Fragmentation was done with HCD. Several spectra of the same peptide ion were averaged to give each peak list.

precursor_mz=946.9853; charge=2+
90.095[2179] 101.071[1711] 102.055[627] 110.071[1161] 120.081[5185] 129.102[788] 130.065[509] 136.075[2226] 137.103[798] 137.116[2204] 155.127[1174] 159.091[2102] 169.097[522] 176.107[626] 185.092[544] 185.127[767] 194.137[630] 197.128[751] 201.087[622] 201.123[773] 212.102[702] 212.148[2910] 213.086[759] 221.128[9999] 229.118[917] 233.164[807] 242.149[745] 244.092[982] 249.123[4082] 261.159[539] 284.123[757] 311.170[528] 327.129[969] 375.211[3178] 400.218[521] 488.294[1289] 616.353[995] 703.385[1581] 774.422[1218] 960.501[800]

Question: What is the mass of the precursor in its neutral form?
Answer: With 1.00728 as the proton mass, (m/z − 1.00728) × 2 = 1891.956 Da.

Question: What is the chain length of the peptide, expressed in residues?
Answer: 18 residues.

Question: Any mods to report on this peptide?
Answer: Yes. On the peptide: a heavy SILAC label on K18.

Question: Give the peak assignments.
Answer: y1 155.127, y2 212.148, y3 375.211, y4 488.294, y6 616.353, y7 703.385, y8 774.422, y9 960.501, b2 249.123, y1-18 137.116, y2-18 194.137, a2 221.128, int AL 185.127, int LD-28 201.123, int LD 229.118, int FL-28 233.164, int GAL 242.149, int DQ 244.092, int FL 261.159, imm(Q) 101.071, imm(F) 120.081, imm(Y) 136.075, imm(W) 159.091

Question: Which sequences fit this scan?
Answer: {"TFLDQTGGLWASGALYGK[+8.0142]": "99%"}

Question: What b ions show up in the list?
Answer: b2.

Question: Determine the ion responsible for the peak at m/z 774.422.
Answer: The peak at m/z 774.422 belongs to y8, i.e. the last 8 residues (ASGALYGK), charge 1+.

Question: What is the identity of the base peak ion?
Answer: What appears at m/z 221.128 is a2, namely the first 2 residues (TF), charge 1+, minus CO.

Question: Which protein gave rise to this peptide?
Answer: NAD(P)H dehydrogenase (quinone) (wrbA, P0A8G6), residues 89 to 106.